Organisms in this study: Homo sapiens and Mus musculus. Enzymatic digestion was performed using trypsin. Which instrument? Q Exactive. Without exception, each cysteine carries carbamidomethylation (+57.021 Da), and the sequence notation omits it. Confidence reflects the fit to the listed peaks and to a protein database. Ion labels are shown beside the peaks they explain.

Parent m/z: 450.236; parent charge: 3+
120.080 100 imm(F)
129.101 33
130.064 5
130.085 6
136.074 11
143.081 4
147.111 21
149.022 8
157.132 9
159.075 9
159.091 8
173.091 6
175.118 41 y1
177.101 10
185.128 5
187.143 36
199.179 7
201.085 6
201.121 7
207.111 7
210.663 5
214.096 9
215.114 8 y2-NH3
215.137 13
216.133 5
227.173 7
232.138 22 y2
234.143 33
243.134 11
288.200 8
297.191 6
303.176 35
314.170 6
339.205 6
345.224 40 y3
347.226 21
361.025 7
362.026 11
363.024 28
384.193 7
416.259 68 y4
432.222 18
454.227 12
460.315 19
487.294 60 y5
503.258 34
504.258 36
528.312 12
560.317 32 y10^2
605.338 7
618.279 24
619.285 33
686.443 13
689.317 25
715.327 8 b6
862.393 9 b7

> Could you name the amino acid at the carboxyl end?
Residue: arginine (R).

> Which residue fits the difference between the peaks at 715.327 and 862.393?
A difference of 147.066 is observed; it matches phenylalanine (F), residue mass 147.068.

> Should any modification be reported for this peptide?
No, none.

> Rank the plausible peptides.
NDLRDTFAALGR, probability 0.99

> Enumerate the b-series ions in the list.
b6 and b7.

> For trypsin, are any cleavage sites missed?
Yes, 1: after R4.